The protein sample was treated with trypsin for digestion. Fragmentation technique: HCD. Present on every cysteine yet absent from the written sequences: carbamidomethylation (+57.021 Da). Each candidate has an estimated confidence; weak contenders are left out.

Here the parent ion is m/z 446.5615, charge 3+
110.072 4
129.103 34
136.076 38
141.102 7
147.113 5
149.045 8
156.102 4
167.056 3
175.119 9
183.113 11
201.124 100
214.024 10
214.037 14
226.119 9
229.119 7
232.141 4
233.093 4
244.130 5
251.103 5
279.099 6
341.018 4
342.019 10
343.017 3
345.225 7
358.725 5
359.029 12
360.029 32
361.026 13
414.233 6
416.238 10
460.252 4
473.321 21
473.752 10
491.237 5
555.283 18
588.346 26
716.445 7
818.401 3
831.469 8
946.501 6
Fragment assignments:
147.113 y1 +K
473.321 y4 +GLR
588.346 y5 +D
716.445 y6 +K
358.725 y6^2+
831.469 y7 +D
416.238 y7^2+
946.501 y8 +D
473.752 y8^2+
555.283 y9^2+ +Y
229.119 b2 +DL
129.103 y1-H2O
201.124 a2
244.130 internal DK
251.103 internal YD-CO
279.099 internal YD
414.233 internal KDGL
136.076 imm Y
Ranking:
  DLYDDKDGLRK: 99%
Modified residues: none; Calculated mass: 1336.6623 Da; Explained intensity: 64%; Backbone bonds with an ion: 7 of 10; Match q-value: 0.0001; Source protein: Splicing factor 3A subunit 3 (SF3A3, Q12874); Residues: 59-69; Taxon: Homo sapiens; Observed mass: 1336.663 Da; Order not shown by the fragments: D1-L2, G8-R10